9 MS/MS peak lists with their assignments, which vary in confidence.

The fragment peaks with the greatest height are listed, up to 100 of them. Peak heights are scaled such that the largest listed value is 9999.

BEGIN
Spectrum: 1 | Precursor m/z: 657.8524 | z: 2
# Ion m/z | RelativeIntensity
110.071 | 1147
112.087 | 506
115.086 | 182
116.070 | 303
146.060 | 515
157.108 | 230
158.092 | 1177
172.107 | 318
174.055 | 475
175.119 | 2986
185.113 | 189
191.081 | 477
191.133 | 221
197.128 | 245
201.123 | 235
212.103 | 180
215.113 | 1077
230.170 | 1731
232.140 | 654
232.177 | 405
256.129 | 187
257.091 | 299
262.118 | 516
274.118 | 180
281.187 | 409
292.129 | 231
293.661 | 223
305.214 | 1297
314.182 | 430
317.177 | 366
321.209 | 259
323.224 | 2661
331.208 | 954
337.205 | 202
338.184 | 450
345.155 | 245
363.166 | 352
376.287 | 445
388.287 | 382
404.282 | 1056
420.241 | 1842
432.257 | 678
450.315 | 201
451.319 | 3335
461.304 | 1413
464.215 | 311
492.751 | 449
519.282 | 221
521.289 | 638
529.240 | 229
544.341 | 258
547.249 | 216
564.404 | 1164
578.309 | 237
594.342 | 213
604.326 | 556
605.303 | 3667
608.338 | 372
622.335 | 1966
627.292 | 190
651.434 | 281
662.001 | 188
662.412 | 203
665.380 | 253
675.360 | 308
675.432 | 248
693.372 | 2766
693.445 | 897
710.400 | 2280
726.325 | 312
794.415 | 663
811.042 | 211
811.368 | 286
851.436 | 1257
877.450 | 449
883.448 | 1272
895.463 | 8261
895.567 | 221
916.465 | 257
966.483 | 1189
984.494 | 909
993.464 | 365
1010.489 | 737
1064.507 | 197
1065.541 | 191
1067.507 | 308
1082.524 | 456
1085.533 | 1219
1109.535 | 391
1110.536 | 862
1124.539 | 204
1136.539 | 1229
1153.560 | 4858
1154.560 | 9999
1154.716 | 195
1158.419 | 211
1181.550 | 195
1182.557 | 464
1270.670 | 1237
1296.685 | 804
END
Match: [TMTpro]-DTTAW[Trp->Kynurenin]TVGR, probability 0.80
Observed mass: 1313.690 Da
Fragment matches: immonium R-NH3 (112.087), y(1)-H2O (157.108), y(1)-NH3 (158.092), y(1) (175.119), y(2)-NH3 (215.113), y(2) (232.140), tag ion (305.214), y(3)-NH3 (314.182), y(3) (331.208), y(6)-H2O++ (338.184), int TAW[Trp->Kynurenin]-H2O (345.155), int TAW[Trp->Kynurenin] (363.166), b(1) (420.241), y(4) (432.257), int TTAW[Trp->Kynurenin] (464.215), b(2) (521.289), a(3) (594.342), b(3)-H2O (604.326), y(5)-NH3 (605.303), b(3) (622.335), a(4) (665.380), b(4)-H2O (675.360), b(4) (693.372), y(7) (794.415), y(8)-H2O (877.450), b(5) (883.448), y(8) (895.463), b(6)-H2O (966.483), b(6) (984.494)

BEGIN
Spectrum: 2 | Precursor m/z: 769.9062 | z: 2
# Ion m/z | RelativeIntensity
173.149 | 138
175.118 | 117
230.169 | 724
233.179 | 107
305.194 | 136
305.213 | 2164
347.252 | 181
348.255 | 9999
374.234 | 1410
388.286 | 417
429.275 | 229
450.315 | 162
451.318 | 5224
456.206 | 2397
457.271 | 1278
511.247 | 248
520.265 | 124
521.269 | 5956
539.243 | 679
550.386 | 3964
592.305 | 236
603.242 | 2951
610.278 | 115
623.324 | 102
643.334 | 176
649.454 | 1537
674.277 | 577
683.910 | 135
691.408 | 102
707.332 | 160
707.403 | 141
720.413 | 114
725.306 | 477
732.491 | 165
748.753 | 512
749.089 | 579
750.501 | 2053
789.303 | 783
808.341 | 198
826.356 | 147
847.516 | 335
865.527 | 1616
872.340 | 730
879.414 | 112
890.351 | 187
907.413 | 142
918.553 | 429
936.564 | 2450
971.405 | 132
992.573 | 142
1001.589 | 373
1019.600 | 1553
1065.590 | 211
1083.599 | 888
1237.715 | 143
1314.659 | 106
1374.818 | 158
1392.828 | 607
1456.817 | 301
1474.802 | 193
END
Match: [+304.2071]-C[+47.9847]M[+15.9949]ADTVVK[+304.2071], probability 0.40
Observed mass: 1537.798 Da
Fragment matches: tag ion (305.213), y(1) (451.318), b(1) (456.206), b(2)-CH4SO (539.243), y(2) (550.386), b(2) (603.242), b(3)-CH4SO (610.278), y(3) (649.454), b(3) (674.277), b(4)-CH4SO (725.306), y(4)-H2O (732.491), y(4) (750.501), b(4) (789.303), b(5)-CH4SO (826.356), y(5)-H2O (847.516), y(5) (865.527), b(5)-H2O (872.340), b(5) (890.351), y(6)-H2O (918.553), y(6) (936.564), b(6)-H2O (971.405), y(7)-CH4SO (1019.600), y(7)-H2O (1065.590), y(7) (1083.599)

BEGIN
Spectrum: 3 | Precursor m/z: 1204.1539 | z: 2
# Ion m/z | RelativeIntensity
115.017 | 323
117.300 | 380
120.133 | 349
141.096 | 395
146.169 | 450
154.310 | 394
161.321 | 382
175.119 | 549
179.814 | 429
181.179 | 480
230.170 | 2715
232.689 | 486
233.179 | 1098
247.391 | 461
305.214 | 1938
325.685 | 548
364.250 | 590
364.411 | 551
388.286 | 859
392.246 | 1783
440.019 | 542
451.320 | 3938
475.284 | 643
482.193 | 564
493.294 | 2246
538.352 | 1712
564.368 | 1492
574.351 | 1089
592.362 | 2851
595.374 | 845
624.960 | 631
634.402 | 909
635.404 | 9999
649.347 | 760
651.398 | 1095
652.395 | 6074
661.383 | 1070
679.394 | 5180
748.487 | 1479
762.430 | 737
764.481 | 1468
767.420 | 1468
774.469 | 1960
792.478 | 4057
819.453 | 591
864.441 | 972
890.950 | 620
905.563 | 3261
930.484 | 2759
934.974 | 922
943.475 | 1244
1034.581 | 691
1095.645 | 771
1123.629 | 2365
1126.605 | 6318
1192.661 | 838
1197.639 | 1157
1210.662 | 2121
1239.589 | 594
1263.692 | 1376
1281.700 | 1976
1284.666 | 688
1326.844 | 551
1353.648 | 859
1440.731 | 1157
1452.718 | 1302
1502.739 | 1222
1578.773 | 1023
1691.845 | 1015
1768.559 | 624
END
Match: [TMTpro]-STVSLIW[Dioxidation]SAPVYDGGSK[TMTpro], probability 0.90
Species: Mus musculus; Observed mass: 2406.293 Da; Residues whose order the peaks leave open: P10-V11
Fragment matches: tag ion (305.214), a(1) (364.250), b(1) (392.246), y(1) (451.320), b(2)-H2O (475.284), b(2) (493.294), y(2) (538.352), a(3) (564.368), b(3)-H2O (574.351), b(3) (592.362), y(3) (595.374), a(4) (651.398), y(4) (652.395), b(4)-H2O (661.383), b(4) (679.394), a(5) (764.481), y(5) (767.420), b(5)-H2O (774.469), b(5) (792.478), b(6) (905.563), y(6) (930.484), b(7) (1123.629), y(8) (1126.605), b(8)-H2O (1192.661), y(9) (1197.639), b(8) (1210.662), b(9)-H2O (1263.692), b(9) (1281.700), y(10) (1284.666), y(11) (1502.739)

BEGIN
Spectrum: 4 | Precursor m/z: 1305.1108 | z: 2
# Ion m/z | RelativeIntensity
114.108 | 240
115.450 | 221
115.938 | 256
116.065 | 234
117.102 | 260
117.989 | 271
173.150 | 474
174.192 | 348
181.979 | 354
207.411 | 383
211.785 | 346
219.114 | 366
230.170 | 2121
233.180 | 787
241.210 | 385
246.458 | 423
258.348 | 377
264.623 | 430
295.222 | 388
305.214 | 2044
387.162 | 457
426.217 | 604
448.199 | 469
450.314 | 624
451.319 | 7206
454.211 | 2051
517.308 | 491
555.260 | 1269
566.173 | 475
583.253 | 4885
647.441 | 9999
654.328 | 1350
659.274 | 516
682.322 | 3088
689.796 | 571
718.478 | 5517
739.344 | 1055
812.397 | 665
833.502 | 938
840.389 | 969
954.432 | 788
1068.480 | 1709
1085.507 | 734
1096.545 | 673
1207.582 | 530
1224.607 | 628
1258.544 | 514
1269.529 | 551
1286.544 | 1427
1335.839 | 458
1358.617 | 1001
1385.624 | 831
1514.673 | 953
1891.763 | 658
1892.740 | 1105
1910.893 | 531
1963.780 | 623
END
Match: [+304.2071]-C[+45.9877]EVGTNNW[+31.9898]VQC[+45.9877]NDAPVK[+304.2071], probability 0.40
Observed mass: 2608.207 Da
Fragment matches: tag ion (305.214), int GTNN (387.162), a(1) (426.217), y(1) (451.319), b(1) (454.211), a(2) (555.260), b(2) (583.253), y(3) (647.441), a(3) (654.328), b(3) (682.322), y(4) (718.478), b(4) (739.344), a(5) (812.397), y(5) (833.502), b(5) (840.389), b(6) (954.432), b(7) (1068.480), y(7) (1096.545), y(8)-NH3 (1207.582), y(8) (1224.607), a(8) (1258.544), b(8)-NH3 (1269.529), b(8) (1286.544), b(9) (1385.624)

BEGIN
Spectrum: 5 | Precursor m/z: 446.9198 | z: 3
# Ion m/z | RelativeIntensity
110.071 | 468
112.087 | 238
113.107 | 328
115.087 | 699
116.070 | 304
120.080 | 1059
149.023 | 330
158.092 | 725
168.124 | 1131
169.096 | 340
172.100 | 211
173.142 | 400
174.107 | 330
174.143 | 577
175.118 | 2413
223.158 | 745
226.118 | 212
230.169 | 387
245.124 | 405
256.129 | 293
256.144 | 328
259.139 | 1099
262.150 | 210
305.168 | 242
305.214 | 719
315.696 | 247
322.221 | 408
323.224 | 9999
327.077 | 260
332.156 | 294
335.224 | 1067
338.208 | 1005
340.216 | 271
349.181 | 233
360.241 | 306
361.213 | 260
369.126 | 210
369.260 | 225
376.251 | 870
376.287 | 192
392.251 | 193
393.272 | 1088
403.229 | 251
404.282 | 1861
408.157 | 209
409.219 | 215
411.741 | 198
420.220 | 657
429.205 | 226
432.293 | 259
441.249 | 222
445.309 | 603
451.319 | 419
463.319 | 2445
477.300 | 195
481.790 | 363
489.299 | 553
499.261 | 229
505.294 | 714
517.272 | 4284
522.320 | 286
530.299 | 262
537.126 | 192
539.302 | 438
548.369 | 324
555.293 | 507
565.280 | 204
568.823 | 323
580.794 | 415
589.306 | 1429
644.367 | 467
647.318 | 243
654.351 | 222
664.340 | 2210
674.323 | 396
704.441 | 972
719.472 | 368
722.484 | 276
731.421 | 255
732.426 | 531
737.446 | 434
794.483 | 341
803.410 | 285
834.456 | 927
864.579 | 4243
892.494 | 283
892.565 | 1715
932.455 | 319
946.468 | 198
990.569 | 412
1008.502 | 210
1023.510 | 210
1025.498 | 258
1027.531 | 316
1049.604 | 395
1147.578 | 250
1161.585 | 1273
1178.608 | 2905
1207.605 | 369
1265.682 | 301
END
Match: [TMTpro]-AER[Methyl]FPASSR, probability 0.85
Species: Mus musculus; Observed mass: 1337.738 Da; Residues whose order the peaks leave open: none
Fragment matches: immonium R-NH3 (112.087), immonium F (120.080), y(1)-NH3 (158.092), y(1) (175.118), y(2)-NH3 (245.124), int PAS (256.129), y(5)++ (259.139), y(2) (262.150), tag ion (305.214), y(3)-NH3 (332.156), b(3)++ (338.208), y(3) (349.181), b(1) (376.251), b(4)-NH3++ (403.229), y(7)-NH3++ (409.219), b(4)++ (411.741), y(4) (420.220), a(2) (477.300), y(5)-H2O (499.261), b(2) (505.294), y(5) (517.272), b(7)-H2O++ (530.299), b(7)++ (539.302), y(6)-NH3 (647.318), y(6) (664.340), y(7) (834.456), y(8)-NH3 (946.468), b(6) (990.569)

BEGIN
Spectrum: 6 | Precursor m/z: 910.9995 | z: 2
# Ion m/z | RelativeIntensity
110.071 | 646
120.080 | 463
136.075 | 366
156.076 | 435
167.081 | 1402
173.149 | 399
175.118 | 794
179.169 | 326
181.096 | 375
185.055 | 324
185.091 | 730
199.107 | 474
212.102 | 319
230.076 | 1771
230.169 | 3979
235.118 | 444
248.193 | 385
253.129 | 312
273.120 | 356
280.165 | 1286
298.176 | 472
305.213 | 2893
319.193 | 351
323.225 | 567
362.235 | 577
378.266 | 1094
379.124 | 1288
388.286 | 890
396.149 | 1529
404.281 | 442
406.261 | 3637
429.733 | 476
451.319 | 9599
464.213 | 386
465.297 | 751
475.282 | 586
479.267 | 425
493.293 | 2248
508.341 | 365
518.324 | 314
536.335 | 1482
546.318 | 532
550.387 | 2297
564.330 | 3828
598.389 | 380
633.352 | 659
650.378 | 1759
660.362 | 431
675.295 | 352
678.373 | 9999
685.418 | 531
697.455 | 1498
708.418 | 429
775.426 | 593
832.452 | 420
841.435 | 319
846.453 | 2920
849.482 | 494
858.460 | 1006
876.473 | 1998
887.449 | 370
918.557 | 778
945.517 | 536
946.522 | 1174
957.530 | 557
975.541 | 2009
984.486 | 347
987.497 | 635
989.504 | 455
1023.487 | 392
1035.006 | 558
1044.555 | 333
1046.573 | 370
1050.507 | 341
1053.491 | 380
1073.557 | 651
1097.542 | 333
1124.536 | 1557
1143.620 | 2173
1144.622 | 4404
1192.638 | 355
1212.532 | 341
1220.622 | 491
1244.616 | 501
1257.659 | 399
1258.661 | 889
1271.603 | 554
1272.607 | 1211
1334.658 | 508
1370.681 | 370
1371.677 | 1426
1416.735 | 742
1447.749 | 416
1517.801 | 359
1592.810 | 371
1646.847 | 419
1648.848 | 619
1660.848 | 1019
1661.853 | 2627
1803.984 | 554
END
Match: [+304.2071]-TSANPTVC[+45.9877]FVK[+304.2071], probability 0.90
Species: Mus musculus; Observed mass: 1819.984 Da
Fragment matches: immonium F (120.080), int PT-H2O (181.096), int PT (199.107), int NP (212.102), int SAN (273.120), int PTV-H2O (280.165), int PTV (298.176), tag ion (305.213), a(1) (378.266), b(1) (406.261), y(1) (451.319), a(2) (465.297), b(2)-H2O (475.282), b(2) (493.293), a(3) (536.335), b(3)-H2O (546.318), y(2) (550.387), b(3) (564.330), a(4) (650.378), b(4)-H2O (660.362), b(4) (678.373), y(3) (697.455), b(5) (775.426), y(4) (846.453), b(6)-H2O (858.460), b(6) (876.473), y(5) (945.517), b(7)-H2O (957.530), b(7) (975.541), y(6) (1046.573), b(8) (1124.536), y(7) (1143.620), y(8) (1257.659), b(9) (1271.603), b(10) (1370.681)

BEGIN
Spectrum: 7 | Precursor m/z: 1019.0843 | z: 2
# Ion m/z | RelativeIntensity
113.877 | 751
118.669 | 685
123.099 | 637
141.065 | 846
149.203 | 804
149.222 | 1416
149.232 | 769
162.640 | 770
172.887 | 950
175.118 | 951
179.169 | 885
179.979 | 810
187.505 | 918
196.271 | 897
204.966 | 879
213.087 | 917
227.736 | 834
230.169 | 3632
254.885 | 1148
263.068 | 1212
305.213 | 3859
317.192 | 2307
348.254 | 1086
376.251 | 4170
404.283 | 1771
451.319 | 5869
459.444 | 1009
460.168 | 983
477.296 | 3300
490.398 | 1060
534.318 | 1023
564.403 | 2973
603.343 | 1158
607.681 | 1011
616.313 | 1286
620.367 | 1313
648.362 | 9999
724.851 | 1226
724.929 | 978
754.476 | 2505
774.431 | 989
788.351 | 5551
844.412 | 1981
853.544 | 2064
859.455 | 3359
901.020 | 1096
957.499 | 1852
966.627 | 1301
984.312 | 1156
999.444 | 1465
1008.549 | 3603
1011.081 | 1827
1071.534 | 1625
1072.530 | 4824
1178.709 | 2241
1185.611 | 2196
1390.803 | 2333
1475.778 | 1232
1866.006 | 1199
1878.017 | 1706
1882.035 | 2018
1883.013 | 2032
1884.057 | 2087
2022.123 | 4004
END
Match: [TMTpro]-ATGNPNPDIVW[Trp->Kynurenin]LK[TMTpro], probability 0.90
Species: Mus musculus; Observed mass: 2036.154 Da; Residues whose order the peaks leave open: P5-N6, P7-D8
Fragment matches: tag ion (305.213), a(1) (348.254), b(1) (376.251), y(1) (451.319), b(2) (477.296), b(3) (534.318), y(2) (564.403), a(4) (620.367), b(4) (648.362), y(3) (754.476), y(4) (853.544), b(6) (859.455), y(5) (966.627), b(8) (1071.534), y(7) (1178.709)

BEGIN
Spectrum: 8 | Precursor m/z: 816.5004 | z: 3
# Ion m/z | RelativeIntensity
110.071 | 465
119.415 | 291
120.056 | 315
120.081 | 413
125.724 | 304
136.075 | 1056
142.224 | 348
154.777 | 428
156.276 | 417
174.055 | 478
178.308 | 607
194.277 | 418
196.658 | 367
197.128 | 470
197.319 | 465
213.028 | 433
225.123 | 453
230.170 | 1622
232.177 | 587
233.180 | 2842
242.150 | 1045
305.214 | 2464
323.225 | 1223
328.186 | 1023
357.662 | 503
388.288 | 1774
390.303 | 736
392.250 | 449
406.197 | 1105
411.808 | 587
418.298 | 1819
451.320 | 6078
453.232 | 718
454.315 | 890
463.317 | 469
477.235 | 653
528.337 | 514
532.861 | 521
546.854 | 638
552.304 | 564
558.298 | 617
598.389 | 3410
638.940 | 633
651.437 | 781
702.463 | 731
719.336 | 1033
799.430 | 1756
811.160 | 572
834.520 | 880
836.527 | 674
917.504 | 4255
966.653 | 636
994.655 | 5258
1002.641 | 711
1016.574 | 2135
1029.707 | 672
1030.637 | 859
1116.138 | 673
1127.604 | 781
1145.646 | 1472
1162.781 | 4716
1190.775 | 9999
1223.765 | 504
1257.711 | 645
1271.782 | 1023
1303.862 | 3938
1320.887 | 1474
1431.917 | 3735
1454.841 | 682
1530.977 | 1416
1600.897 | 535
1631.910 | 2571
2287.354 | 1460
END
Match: [TMTpro]-LK[TMTpro]GSPVIQVTW[Dioxidation]FK[TMTpro], probability 0.90
Species: Mus musculus; Observed mass: 2446.479 Da; Residues whose order the peaks leave open: K2-G3, P5-V6, T10-W11
Fragment matches: immonium F (120.081), int PV (197.128), int IQ (242.150), tag ion (305.214), a(1) (390.303), b(1) (418.298), y(1) (451.320), b(3)++ (454.315), y(2) (598.389), y(3)-NH3 (799.430), y(4) (917.504), a(4) (966.653), b(4) (994.655), y(5) (1016.574), y(6)-NH3 (1127.604), a(6) (1162.781), b(6) (1190.775), y(7) (1257.711), b(7) (1303.862), b(8) (1431.917), b(9) (1530.977)

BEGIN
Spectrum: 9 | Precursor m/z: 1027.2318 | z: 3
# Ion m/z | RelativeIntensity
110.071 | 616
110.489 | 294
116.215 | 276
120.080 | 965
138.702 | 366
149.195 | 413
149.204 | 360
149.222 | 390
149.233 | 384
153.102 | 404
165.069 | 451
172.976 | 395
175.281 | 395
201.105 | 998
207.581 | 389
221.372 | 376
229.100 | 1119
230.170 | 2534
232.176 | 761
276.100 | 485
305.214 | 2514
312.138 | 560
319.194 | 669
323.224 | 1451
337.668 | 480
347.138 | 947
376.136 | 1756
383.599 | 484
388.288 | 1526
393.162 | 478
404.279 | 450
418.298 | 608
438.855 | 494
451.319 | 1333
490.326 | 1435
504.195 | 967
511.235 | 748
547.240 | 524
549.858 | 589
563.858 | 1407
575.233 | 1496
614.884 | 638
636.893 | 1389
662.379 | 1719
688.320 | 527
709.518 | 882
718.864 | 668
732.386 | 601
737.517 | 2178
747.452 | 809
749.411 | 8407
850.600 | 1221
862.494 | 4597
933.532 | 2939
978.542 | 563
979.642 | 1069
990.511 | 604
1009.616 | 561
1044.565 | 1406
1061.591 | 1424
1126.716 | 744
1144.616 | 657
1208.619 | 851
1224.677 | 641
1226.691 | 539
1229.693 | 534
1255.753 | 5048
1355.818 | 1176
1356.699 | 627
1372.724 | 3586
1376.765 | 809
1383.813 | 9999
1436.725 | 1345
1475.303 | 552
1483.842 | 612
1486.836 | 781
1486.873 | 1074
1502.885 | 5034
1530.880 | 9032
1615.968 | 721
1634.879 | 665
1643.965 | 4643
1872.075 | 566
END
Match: [TMTpro]-K[TMTpro]IEFEQFLPMM[Oxidation]QAISN[Ammonia-loss]NK[TMTpro], probability 0.35; else [TMTpro]-K[TMTpro]IEFEQFLPMM[Oxidation]QAISNN[Ammonia-loss]K[TMTpro], probability 0.35
Observed mass: 3078.674 Da
Fragment matches for the leading candidate: immonium F (120.080), int PM-CO (201.105), int PM (229.100), int M[Oxidation]Q (276.100), tag ion (305.214), int M[Oxidation]QA (347.138), int PMM[Oxidation] (376.136), y(1) (451.319), b(3)++ (490.326), int PMM[Oxidation]Q (504.195), b(4)++ (563.858), int PMM[Oxidation]QA (575.233), y(3) (662.379), int PMM[Oxidation]QAI (688.320), a(1) (709.518), y(10)++ (718.864), y(4)-NH3 (732.386), b(1) (737.517), y(4) (749.411), b(2) (850.600), y(5) (862.494), y(6) (933.532), b(3) (979.642), y(7)-NH3 (1044.565), y(7) (1061.591), b(4) (1126.716), y(8) (1208.619), b(5) (1255.753), a(6) (1355.818), y(10)-CH4SO (1372.724), b(6) (1383.813), y(10) (1436.725), a(7) (1502.885), b(7) (1530.880), a(8) (1615.968), b(8) (1643.965)

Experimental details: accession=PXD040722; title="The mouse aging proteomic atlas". Sample source (organism): Mus musculus. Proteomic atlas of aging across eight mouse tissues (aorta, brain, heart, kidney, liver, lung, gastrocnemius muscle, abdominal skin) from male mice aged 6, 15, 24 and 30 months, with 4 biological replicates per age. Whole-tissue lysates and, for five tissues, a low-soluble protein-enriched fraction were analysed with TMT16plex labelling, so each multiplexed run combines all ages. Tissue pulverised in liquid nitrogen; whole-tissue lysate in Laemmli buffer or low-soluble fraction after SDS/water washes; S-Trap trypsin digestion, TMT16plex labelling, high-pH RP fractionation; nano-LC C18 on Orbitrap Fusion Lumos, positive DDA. Proteins were cut into peptides with trypsin. The instrument in this experiment was Orbitrap Fusion Lumos.